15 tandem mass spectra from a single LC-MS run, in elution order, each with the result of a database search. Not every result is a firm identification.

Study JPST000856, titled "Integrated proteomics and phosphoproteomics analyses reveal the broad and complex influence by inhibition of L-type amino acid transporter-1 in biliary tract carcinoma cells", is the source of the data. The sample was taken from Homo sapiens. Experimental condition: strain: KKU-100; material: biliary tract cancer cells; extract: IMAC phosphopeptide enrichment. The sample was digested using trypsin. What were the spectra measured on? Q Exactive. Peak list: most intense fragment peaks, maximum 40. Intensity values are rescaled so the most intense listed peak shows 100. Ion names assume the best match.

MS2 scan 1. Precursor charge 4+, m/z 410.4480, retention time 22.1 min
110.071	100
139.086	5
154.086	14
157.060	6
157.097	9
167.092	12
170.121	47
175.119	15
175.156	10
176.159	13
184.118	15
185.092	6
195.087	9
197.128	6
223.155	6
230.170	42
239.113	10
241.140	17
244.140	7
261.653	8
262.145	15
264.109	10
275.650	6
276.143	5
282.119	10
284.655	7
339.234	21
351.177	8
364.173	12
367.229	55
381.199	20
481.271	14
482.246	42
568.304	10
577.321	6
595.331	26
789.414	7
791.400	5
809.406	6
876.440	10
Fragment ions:
175.119,y1 +R
367.229,b1 +[TMT6plex]-H
184.118,b1 2+
481.271,b2 +N
241.140,b2 2+
568.304,b3 +S
284.655,b3 2+
809.406,b6 +PSG
244.140,y2-H3PO4
381.199,y3-H3PO4
482.246,y4-H3PO4
595.331,y5-H3PO4
789.414,y7-H3PO4
876.440,y8-H3PO4
275.650,b3-H2O 2+
276.143,b3-NH3 2+
791.400,b6-H2O
339.234,a1
157.097,internal-SP-CO
167.092,internal-GH-CO
185.092,internal-SP
195.087,internal-GH
239.113,internal-TH
264.109,internal-SGH-H2O
282.119,internal-SGH
110.071,imm(H)
230.170,cleaved tag
Candidates, best first: {"[TMT6plex]-HNSPSGHLTHS[Phospho]R": "90%", "[TMT6plex]-HNSPSGHLT[Phospho]HSR": "5%"}
Formula: C62[13C]4H105N23[15N]O23P; Calculated monoisotopic mass: 1637.7627 Da; Error: +0.1 ppm; Taxon: Homo sapiens; Precursor neutral mass: 1637.763 Da

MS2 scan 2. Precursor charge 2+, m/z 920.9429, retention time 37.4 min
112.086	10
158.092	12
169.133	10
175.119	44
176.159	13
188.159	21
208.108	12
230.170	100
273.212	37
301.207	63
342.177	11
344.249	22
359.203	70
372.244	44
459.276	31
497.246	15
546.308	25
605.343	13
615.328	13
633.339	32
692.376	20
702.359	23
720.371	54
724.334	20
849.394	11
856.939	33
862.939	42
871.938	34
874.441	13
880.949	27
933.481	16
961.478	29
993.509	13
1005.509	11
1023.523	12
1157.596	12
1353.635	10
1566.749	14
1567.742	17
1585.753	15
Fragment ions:
175.119,y1 +R
359.203,y3 +PS
301.207,b1 +[TMT6plex]-A
372.244,b2 +A
459.276,b3 +S
546.308,b4 +S
633.339,b5 +S
720.371,b6 +S
874.441,b8 +PG
961.478,b9 +S
1157.596,b11 +PV
158.092,y1-NH3
342.177,y3-NH3
1023.523,y11-H3PO4
615.328,b5-H2O
702.359,b6-H2O
273.212,a1
344.249,a2
605.343,a5
692.376,a6
933.481,a9
871.938,prec-H3PO4 2+
112.086,imm(R-NH3)
230.170,cleaved tag
Candidates, best first: {"[TMT6plex]-AASSSSPGSPVASS[Phospho]PSR": "80%", "[TMT6plex]-AASSSSPGSPVAS[Phospho]SPSR": "10%"}
Taxon: Homo sapiens; Precursor neutral mass: 1839.871 Da

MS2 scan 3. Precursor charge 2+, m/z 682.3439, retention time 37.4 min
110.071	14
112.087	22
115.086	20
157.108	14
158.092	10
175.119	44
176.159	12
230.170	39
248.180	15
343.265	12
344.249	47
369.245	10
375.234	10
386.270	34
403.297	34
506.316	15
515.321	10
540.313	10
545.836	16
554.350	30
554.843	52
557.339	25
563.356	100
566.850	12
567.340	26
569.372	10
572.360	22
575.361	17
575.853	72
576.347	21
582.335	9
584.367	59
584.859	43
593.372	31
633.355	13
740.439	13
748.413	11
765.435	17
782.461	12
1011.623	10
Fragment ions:
175.119,y1 +R
375.234,y3 +SL
386.270,b1 +[TMT6plex]-R
157.108,y1-H2O
158.092,y1-NH3
557.339,y5-H3PO4
633.355,prec-H3PO4 2+
112.087,imm(R-NH3)
230.170,cleaved tag
Candidates, best first: {"[TMT6plex]-RS[Phospho]RS[Phospho]ISLR": "85%", "anything else": "15%"}
Formula: C47[13C]4H97N18[15N]O20P2; Calculated monoisotopic mass: 1362.6737 Da; Error: -0.3 ppm; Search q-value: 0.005; Taxon: Homo sapiens; Precursor neutral mass: 1362.673 Da

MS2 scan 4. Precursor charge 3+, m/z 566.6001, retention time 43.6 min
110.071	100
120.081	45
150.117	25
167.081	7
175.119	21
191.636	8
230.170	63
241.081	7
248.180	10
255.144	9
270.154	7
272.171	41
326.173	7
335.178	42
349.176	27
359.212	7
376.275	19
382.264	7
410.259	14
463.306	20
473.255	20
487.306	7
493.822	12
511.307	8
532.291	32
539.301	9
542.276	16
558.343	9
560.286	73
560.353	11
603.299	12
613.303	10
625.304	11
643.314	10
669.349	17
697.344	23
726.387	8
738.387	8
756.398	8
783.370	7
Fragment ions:
175.119,y1 +R
272.171,y2 +P
359.212,b1 +[TMT6plex]-E
473.255,b3 +GG
560.286,b4 +S
697.344,b5 +H
349.176,b5 2+
255.144,y2-NH3
643.314,y6-H3PO4
756.398,y7-H3PO4
542.276,b4-H2O
532.291,a4
669.349,a5
110.071,imm(H)
120.081,imm(F)
230.170,cleaved tag
Candidates, best first: {"[TMT6plex]-EGGSHFINTSS[Phospho]PR": "80%", "[TMT6plex]-EGGSHFINTS[Phospho]SPR": "10%", "[TMT6plex]-EGGSHFINT[Phospho]SSPR": "10%"}
Taxon: Homo sapiens; Precursor neutral mass: 1696.778 Da

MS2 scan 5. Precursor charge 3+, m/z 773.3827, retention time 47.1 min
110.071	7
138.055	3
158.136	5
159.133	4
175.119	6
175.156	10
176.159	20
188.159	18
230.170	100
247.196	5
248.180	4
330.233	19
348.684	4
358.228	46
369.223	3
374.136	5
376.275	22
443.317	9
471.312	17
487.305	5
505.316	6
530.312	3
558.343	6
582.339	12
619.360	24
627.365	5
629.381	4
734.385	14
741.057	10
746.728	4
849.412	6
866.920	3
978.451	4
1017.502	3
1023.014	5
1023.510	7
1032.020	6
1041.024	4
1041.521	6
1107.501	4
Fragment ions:
376.275,y1 +K[TMT6plex]
505.316,y2 +E
619.360,y3 +N
734.385,y4 +D
849.412,y5 +D
978.451,y6 +E
1107.501,y7 +E
358.228,b1 +[TMT6plex]-Q
471.312,b2 +I
558.343,b3 +S
487.305,y2-H2O
627.365,b4-H3PO4
330.233,a1
443.317,a2
230.170,cleaved tag
Candidates, best first: {"[TMT6plex]-QISS[Phospho]EK[TMT6plex]EEDDNEK[TMT6plex]": "98%"}
Formula: C85[13C]12H160N20[15N]3O39P; Calculated monoisotopic mass: 2317.1295 Da; Error: -1.4 ppm; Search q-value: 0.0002; Taxon: Homo sapiens; Precursor neutral mass: 2317.126 Da

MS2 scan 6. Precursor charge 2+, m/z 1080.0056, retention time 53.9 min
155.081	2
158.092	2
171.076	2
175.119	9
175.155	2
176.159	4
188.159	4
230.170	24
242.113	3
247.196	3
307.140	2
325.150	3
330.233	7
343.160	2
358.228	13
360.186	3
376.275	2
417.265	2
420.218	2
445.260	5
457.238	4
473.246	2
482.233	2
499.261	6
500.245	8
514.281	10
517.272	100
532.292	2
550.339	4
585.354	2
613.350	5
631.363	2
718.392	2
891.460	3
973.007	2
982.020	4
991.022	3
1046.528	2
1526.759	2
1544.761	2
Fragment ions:
175.119,y1 +R
420.218,y4 +GST
517.272,y5 +P
358.228,b1 +[TMT6plex]-Q
445.260,b2 +S
532.292,b3 +S
631.363,b4 +V
718.392,b5 +S
158.092,y1-NH3
499.261,y5-H2O
500.245,y5-NH3
514.281,b3-H2O
613.350,b4-H2O
1046.528,b9-H3PO4
1544.761,b14-H3PO4
330.233,a1
417.265,a2
155.081,internal-PG
242.113,internal-PGS
343.160,internal-PGST
230.170,cleaved tag
Candidates, best first: {"[TMT6plex]-QSSVSS[Phospho]TASVNLGDPGSTR": "40%", "[TMT6plex]-QSSVSSTAS[Phospho]VNLGDPGSTR": "25%", "[TMT6plex]-QSSVSST[Phospho]ASVNLGDPGSTR": "20%"}
Taxon: Homo sapiens; Precursor neutral mass: 2157.997 Da

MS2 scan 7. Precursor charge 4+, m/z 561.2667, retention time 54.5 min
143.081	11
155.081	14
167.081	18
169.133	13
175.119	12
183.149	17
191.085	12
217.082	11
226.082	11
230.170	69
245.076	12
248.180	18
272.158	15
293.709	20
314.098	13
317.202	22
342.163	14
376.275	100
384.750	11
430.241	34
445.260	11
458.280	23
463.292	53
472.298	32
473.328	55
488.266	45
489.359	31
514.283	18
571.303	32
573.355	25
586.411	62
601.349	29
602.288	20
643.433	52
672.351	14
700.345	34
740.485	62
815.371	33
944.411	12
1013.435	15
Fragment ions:
376.275,y1 +K[TMT6plex]
489.359,y2 +I
586.411,y3 +P
293.709,y3 2+
643.433,y4 +G
740.485,y5 +P
317.202,b1 +[TMT6plex]-S
445.260,b2 +Q
514.283,b3-H3PO4
571.303,b4-H3PO4
700.345,b5-H3PO4
815.371,b6-H3PO4
944.411,b7-H3PO4
155.081,internal-PG
217.082,internal-ES
245.076,internal-ED
230.170,cleaved tag
Candidates, best first: {"[TMT6plex]-SQS[Phospho]GEDESMNQPGPIK[TMT6plex]": "99%"}
Formula: C84[13C]8H151N22[15N]2O36PS; Calculated monoisotopic mass: 2241.0390 Da; Error: -0.6 ppm; Taxon: Homo sapiens; Precursor neutral mass: 2241.038 Da

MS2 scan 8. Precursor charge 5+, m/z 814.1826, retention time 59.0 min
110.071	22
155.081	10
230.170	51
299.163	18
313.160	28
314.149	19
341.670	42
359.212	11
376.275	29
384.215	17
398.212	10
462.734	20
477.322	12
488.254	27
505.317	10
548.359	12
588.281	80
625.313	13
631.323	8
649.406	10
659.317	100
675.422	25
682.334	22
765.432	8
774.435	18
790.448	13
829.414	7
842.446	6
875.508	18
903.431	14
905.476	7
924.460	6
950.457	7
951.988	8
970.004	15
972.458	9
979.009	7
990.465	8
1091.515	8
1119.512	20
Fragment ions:
376.275,y1 +K[TMT6plex]
505.317,y2 +E
675.422,y4 +GL
790.448,y5 +D
905.476,y6 +D
774.435,y10 2+
359.212,b1 +[TMT6plex]-E
488.254,b2 +E
625.313,b3 +H
313.160,b3 2+
682.334,b4 +G
341.670,b4 2+
398.212,b5 2+ +I
924.460,b6 +E
462.734,b6 2+
765.432,y10-H2O 2+
950.457,b15-H3PO4 2+
110.071,imm(H)
230.170,cleaved tag
Candidates, best first: {"[TMT6plex]-EEHGIELSS[Phospho]PRHSDNPS[Phospho]EEGEVK[TMT6plex]DDGLEK[TMT6plex]": "45%", "[TMT6plex]-EEHGIELSSPRHS[Phospho]DNPS[Phospho]EEGEVK[TMT6plex]DDGLEK[TMT6plex]": "10%", "[TMT6plex]-EEHGIELS[Phospho]SPRHSDNPS[Phospho]EEGEVK[TMT6plex]DDGLEK[TMT6plex]": "10%", "[TMT6plex]-EEHGIELSS[Phospho]PRHS[Phospho]DNPSEEGEVK[TMT6plex]DDGLEK[TMT6plex]": "10%", "anything else": "25%"}
Precursor neutral mass: 4065.877 Da

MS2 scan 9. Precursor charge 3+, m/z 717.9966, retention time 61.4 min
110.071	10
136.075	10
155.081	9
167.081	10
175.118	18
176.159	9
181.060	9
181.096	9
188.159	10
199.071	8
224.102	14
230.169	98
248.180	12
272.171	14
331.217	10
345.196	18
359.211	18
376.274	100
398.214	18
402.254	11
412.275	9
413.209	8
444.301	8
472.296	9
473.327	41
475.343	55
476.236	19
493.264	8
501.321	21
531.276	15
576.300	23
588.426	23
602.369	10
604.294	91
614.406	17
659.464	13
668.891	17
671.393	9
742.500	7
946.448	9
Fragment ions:
376.274,y1 +K[TMT6plex]
475.343,y2 +V
588.426,y3 +L
659.464,y4 +A
345.196,b1 +[TMT6plex]-D
476.236,b2 +M
604.294,b3 +Q
742.500,y5-CH4SO
576.300,a3
230.169,cleaved tag
Candidates, best first: {"[TMT6plex]-DMQPS[Phospho]M[Oxidation]ESDM[Oxidation]ALVK[TMT6plex]": "70%", "[TMT6plex]-DMQPSM[Oxidation]ES[Phospho]DM[Oxidation]ALVK[TMT6plex]": "25%"}
Taxon: Homo sapiens; Precursor neutral mass: 2150.968 Da

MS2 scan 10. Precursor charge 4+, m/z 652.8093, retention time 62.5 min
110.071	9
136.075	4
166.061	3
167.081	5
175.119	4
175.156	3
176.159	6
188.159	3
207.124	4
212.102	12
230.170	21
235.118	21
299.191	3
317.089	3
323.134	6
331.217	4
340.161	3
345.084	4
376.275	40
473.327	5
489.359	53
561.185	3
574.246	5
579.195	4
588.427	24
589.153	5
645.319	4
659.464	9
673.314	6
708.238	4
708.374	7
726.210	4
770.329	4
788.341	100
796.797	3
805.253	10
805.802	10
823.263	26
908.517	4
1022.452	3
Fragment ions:
376.275,y1 +K[TMT6plex]
489.359,y2 +L
588.427,y3 +V
659.464,y4 +A
331.217,b1 +[TMT6plex]-T
574.246,b2 +Y[Phospho]
673.314,b3 +V
788.341,b4 +D
1022.452,b6 +PH
805.802,b10 2+
770.329,b4-H2O
796.797,b10-H2O 2+
645.319,a3
207.124,internal-PH-CO
212.102,internal-PN
235.118,internal-PH
317.089,internal-T[Phospho]Y-CO
340.161,internal-PNQ
345.084,internal-T[Phospho]Y
579.195,internal-PHT[Phospho]Y
589.153,internal-T[Phospho]YED
708.238,internal-PHT[Phospho]YE
823.263,internal-PHT[Phospho]YED
110.071,imm(H)
136.075,imm(Y)
230.170,cleaved tag
Candidates, best first: {"[TMT6plex]-TY[Phospho]VDPHT[Phospho]YEDPNQAVLK[TMT6plex]": "55%", "[TMT6plex]-TY[Phospho]VDPHTY[Phospho]EDPNQAVLK[TMT6plex]": "45%"}
Taxon: Homo sapiens; Precursor neutral mass: 2607.208 Da

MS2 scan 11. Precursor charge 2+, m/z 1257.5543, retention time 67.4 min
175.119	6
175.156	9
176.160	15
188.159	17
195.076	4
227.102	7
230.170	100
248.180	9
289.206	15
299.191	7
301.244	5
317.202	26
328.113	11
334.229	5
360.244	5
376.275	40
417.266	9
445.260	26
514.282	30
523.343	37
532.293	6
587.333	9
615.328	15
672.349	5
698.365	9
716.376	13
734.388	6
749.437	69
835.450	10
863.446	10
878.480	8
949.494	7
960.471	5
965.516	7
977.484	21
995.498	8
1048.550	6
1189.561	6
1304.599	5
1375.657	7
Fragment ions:
376.275,y1 +K[TMT6plex]
523.343,y2 +F
749.437,y4 +PE
878.480,y5 +E
965.516,y6 +S
317.202,b1 +[TMT6plex]-S
445.260,b2 +Q
532.293,b3 +S
1048.550,y7-CH4SO
1375.657,y10-CH4SO
514.282,b3-H2O
615.328,b4-H3PO4
716.376,b5-H3PO4
863.446,b6-H3PO4
977.484,b7-H3PO4
1189.561,b9-H3PO4
1304.599,b10-H3PO4
289.206,a1
417.266,a2
227.102,internal-EP
328.113,internal-PDD
230.170,cleaved tag
Candidates, best first: {"[TMT6plex]-SQST[Phospho]TFNPDDM[Oxidation]SEPEFK[TMT6plex]": "50%", "[TMT6plex]-SQSTT[Phospho]FNPDDM[Oxidation]SEPEFK[TMT6plex]": "25%", "[TMT6plex]-SQS[Phospho]TTFNPDDM[Oxidation]SEPEFK[TMT6plex]": "10%", "[TMT6plex]-SQSTTFNPDDM[Oxidation]S[Phospho]EPEFK[TMT6plex]": "5%"}
Taxon: Homo sapiens; Precursor neutral mass: 2513.094 Da

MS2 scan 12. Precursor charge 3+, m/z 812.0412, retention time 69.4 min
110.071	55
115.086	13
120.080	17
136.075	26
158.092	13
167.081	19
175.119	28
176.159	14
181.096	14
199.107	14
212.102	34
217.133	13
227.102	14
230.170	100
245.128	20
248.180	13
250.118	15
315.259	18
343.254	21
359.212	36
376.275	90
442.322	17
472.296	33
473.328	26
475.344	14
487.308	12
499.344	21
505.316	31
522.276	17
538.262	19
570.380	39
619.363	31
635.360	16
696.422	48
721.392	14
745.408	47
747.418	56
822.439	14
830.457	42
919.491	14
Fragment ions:
376.275,y1 +K[TMT6plex]
505.316,y2 +E
721.392,y4 +TD
822.439,y5 +T
919.491,y6 +P
359.212,b1 +[TMT6plex]-E
472.296,b2 +L
619.363,b3 +F
747.418,b4 +Q
487.308,y2-H2O
830.457,b5-H3PO4
120.080,imm(F)
230.170,cleaved tag
Candidates, best first: {"[TMT6plex]-ELFQT[Phospho]PC[Carbamidomethyl]TDNPTTDEK[TMT6plex]": "85%", "anything else": "15%"}
Formula: C95[13C]8H163N22[15N]2O39PS; Calculated monoisotopic mass: 2433.1177 Da; Error: -6.5 ppm; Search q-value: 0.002; Taxon: Homo sapiens; Precursor neutral mass: 2433.102 Da

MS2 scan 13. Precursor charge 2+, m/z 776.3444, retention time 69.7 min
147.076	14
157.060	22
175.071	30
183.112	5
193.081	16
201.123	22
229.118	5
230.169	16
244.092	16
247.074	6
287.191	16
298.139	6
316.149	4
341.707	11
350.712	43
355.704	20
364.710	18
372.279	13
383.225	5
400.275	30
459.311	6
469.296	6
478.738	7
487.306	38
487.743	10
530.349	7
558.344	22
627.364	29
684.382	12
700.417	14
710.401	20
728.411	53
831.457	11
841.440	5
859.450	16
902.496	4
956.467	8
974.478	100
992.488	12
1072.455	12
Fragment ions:
193.081,y2 +SS
287.191,b1 +[TMT6plex]-G
400.275,b2 +L
487.306,b3 +S
558.344,b4 +A
1072.455,b8
175.071,y2-H2O
469.296,b3-H2O
627.364,b5-H3PO4
728.411,b6-H3PO4
859.450,b7-H3PO4
974.478,b8-H3PO4
372.279,a2
459.311,a3
530.349,a4
183.112,internal-LS-H2O
201.123,internal-LS
229.118,internal-DL
247.074,internal-MD
298.139,internal-DLS-H2O
316.149,internal-DLS
230.169,cleaved tag
Candidates, best first: {"[TMT6plex]-GLSAS[Phospho]TMDLSSSS": "85%", "[TMT6plex]-GLSAST[Phospho]MDLSSSS": "15%"}
Formula: C56[13C]4H104N14[15N]O28PS; Calculated monoisotopic mass: 1550.6738 Da; Error: +0.3 ppm; Taxon: Homo sapiens; Precursor neutral mass: 1550.674 Da

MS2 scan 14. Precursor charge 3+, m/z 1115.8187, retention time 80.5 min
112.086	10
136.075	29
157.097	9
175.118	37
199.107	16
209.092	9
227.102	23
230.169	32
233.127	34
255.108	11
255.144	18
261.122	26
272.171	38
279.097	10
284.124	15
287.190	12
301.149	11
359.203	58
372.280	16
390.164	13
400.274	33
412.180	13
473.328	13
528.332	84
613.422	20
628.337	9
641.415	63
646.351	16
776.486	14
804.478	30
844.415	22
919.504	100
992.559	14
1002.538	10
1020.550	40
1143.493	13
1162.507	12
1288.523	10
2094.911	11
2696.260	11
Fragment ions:
175.118,y1 +R
272.171,y2 +P
359.203,y3 +S
646.351,y6 +STV
287.190,b1 +[TMT6plex]-G
400.274,b2 +I
528.332,b3 +Q
641.415,b4 +L
804.478,b5 +Y
919.504,b6 +D
1020.550,b7 +T
255.144,y2-NH3
628.337,y6-H2O
844.415,y8-H3PO4
1002.538,b7-H2O
372.280,a2
613.422,a4
776.486,a5
992.559,a7
199.107,internal-TP
209.092,internal-EP-H2O
227.102,internal-EP
233.127,internal-PY-CO
261.122,internal-PY
279.097,internal-YD
284.124,internal-PEG
390.164,internal-PYE
412.180,internal-PEGQ
112.086,imm(R-NH3)
136.075,imm(Y)
230.169,cleaved tag
Candidates, best first: {"[TMT6plex]-GIQLYDTPYEPEGQSVDS[Phospho]DS[Phospho]ESTVSPR": "45%", "[TMT6plex]-GIQLYDTPYEPEGQS[Phospho]VDSDS[Phospho]ESTVSPR": "15%", "[TMT6plex]-GIQLYDTPY[Phospho]EPEGQSVDSDS[Phospho]ESTVSPR": "10%", "[TMT6plex]-GIQLYDTPYEPEGQSVDS[Phospho]DSES[Phospho]TVSPR": "5%", "anything else": "25%"}
Precursor neutral mass: 3344.434 Da

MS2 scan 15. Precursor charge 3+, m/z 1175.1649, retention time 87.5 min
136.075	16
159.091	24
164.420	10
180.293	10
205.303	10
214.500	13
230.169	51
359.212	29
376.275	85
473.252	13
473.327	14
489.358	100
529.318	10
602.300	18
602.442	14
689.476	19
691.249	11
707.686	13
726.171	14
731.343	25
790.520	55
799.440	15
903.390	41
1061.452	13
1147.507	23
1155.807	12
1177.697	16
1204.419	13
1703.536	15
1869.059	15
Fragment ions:
376.275,y1 +K[TMT6plex]
489.358,y2 +L
602.442,y3 +I
689.476,y4 +S
790.520,y5 +T
1177.697,y10
359.212,b1 +[TMT6plex]-E
473.252,b2 +N
602.300,b3 +E
731.343,b4 +E
903.390,b6 +GD
1061.452,b8 +TG
136.075,imm(Y)
159.091,imm(W)
230.169,cleaved tag
Candidates, best first: {"[TMT6plex]-ENEEGDTGNWYS[Phospho]S[Phospho]DEDEGGSSVTSILK[TMT6plex]": "25%", "[TMT6plex]-ENEEGDTGNWY[Phospho]SS[Phospho]DEDEGGSSVTSILK[TMT6plex]": "25%", "[TMT6plex]-ENEEGDTGNWY[Phospho]S[Phospho]SDEDEGGSSVTSILK[TMT6plex]": "20%", "anything else": "30%"}
Precursor neutral mass: 3522.473 Da